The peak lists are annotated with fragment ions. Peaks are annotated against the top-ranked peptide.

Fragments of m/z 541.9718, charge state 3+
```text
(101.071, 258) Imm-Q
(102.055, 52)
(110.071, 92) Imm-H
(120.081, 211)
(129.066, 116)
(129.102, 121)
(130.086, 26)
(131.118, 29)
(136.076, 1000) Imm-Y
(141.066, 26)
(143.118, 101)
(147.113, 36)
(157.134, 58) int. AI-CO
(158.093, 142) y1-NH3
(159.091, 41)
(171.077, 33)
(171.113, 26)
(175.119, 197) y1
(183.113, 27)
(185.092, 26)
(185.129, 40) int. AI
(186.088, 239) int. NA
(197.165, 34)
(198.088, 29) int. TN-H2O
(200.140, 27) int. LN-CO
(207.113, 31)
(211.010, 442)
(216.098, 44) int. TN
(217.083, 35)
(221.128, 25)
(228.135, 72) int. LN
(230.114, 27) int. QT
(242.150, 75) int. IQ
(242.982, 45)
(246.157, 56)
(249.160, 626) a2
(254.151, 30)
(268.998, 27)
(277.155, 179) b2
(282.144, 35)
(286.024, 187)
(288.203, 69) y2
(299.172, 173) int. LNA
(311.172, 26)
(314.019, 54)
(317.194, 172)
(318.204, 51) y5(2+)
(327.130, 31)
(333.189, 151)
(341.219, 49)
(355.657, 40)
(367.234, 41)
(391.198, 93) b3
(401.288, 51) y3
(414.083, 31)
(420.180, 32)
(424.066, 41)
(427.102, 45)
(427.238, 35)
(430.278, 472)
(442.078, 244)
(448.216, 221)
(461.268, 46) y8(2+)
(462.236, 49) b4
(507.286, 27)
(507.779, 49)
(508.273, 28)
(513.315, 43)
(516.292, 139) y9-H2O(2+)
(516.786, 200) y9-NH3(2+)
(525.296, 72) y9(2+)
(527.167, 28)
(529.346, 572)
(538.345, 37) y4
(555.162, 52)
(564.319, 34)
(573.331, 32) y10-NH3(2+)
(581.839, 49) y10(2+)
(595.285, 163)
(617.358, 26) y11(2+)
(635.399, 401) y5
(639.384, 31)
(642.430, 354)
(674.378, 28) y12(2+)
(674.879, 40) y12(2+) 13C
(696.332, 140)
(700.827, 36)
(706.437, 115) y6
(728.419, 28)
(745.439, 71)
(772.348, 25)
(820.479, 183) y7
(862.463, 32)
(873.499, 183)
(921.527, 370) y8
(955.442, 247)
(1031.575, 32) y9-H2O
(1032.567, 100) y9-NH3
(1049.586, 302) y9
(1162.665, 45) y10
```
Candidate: YLNAIQTNAPHLLR
Confidence: very strong
Molecular formula: C73H118N22O20
Precursor mass error: +2.6 ppm
Measured neutral mass: 1622.894 Da

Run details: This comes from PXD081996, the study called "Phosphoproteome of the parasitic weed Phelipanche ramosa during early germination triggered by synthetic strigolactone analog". Conditions of this sample: organism: Phelipanche ramosa; material: seeds. Protein digestion was performed with trypsin. Spectra were acquired by HCD fragmentation; the instrument was Orbitrap Exploris 240.